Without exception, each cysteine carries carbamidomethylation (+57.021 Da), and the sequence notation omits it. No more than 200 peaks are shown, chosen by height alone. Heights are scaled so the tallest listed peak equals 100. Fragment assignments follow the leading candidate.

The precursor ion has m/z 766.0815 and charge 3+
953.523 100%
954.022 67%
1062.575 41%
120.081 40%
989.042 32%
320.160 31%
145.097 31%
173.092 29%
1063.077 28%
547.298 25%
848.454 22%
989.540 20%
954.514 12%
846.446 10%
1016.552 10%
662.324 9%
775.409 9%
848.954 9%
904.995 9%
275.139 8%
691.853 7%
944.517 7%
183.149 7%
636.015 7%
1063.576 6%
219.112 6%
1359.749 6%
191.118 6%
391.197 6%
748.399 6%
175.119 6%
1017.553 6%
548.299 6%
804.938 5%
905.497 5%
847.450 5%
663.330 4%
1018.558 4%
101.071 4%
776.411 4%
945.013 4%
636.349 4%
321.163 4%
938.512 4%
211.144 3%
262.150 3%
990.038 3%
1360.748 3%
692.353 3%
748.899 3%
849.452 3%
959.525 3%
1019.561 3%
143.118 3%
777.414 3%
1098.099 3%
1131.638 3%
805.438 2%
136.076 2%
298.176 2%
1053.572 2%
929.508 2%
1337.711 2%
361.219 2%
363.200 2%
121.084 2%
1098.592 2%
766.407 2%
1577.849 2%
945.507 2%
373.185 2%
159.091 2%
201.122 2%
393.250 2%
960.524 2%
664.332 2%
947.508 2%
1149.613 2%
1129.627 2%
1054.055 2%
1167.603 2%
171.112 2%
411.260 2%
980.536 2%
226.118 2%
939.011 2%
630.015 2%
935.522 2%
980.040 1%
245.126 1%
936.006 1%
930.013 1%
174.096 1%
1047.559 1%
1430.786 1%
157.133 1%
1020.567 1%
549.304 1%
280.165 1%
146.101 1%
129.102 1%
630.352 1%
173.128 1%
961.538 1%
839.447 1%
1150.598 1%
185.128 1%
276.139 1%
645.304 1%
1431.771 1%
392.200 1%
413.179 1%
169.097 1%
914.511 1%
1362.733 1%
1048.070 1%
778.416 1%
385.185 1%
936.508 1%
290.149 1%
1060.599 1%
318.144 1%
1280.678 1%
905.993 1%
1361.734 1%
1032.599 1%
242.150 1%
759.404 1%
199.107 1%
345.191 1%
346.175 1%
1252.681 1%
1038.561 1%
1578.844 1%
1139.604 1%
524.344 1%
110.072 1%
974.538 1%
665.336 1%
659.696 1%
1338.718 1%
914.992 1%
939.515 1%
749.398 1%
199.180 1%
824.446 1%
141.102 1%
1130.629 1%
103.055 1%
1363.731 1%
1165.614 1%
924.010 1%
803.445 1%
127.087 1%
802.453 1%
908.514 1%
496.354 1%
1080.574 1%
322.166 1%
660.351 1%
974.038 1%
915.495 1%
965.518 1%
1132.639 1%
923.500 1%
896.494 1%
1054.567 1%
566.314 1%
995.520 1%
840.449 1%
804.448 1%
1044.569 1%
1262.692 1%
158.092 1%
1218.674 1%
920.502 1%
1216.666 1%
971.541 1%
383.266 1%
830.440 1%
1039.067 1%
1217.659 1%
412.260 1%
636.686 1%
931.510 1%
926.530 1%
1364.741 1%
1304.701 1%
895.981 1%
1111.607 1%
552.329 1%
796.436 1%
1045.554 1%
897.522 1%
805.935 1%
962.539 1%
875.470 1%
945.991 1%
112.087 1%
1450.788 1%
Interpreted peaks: none
Suggested sequence: no confident match
Observed mass: 2295.223 Da

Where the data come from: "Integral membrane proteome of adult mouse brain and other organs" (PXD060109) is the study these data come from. The sample under study is from Mus musculus. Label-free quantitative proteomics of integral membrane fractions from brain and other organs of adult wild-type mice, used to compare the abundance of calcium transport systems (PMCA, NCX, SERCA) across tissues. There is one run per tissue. Experimental condition: genotype: wild type; material: kidney; extract: integral membrane fraction (carbonate-extracted); time: adult. The peptides come from proteins digested with trypsin.